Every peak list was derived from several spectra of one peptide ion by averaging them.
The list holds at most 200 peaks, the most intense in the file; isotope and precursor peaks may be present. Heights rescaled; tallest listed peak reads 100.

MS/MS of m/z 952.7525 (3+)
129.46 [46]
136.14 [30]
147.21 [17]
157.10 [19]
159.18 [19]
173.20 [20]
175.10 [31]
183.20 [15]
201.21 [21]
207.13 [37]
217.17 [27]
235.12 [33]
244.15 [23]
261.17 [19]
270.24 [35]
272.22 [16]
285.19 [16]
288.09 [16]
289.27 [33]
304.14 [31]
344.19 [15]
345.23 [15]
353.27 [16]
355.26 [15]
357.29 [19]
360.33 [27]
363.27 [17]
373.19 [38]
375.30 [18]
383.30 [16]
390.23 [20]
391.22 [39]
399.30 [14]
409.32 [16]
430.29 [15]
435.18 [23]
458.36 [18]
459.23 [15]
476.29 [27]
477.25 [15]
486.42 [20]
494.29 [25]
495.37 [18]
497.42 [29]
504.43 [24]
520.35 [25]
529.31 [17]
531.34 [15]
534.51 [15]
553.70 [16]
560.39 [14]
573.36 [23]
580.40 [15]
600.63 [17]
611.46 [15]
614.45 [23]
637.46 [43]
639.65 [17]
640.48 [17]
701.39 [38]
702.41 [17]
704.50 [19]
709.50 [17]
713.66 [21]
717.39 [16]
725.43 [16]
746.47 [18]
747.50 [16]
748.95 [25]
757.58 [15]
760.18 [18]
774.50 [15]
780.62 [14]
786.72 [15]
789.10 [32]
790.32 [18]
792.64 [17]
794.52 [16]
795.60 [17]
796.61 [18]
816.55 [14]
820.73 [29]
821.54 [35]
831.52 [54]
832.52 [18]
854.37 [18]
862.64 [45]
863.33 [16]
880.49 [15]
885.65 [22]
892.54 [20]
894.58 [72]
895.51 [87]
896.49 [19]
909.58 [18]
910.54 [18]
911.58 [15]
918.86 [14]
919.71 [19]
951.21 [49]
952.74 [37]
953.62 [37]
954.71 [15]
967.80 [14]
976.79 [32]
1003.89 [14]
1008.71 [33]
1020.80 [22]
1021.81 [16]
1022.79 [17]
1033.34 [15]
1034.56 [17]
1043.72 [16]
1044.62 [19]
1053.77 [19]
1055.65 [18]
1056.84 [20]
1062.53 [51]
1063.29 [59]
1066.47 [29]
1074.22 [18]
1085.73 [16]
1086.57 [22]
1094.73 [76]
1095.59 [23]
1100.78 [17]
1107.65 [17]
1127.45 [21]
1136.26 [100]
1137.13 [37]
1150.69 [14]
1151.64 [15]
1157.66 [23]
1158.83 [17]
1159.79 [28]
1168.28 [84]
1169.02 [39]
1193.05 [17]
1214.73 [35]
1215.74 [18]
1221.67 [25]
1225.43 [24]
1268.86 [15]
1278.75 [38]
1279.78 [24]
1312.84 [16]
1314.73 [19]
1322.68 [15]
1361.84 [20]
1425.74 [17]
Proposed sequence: FSSSIFGDDIFGSAFGGGPDGHGM(+15.99)HAGGR (confident)
Mods: oxidation on M24
Chemical formula: C124H174N36O41S
Theoretical neutral mass: 2855.2358 Da
Fragment matches: 175.10 -> y(1); 207.13 -> a(2); 217.17 -> b(2)-H2O; 235.12 -> b(2); 289.27 -> y(3); 360.33 -> y(4); 391.22 -> b(4)-H2O; 409.32 -> b(4); 497.42 -> y(5); 701.39 -> y(7); 702.41 -> y(7) iso1; 713.66 -> y(15)^2; 748.95 -> y(16)^2; 792.64 -> y(17)^2; 894.58 -> y(19)^2; 895.51 -> y(9); 896.49 -> y(9) iso1; 1008.71 -> y(21)^2; 1094.73 -> y(23)^2; 1168.28 -> y(24)^2; 1221.67 -> y(13); 1278.75 -> y(14); 1279.78 -> y(14) iso1; 1425.74 -> y(15)

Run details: This one is from Zea mays. Ions fragmented via HCD. Expect fragment mass errors of up to 0.5 m/z.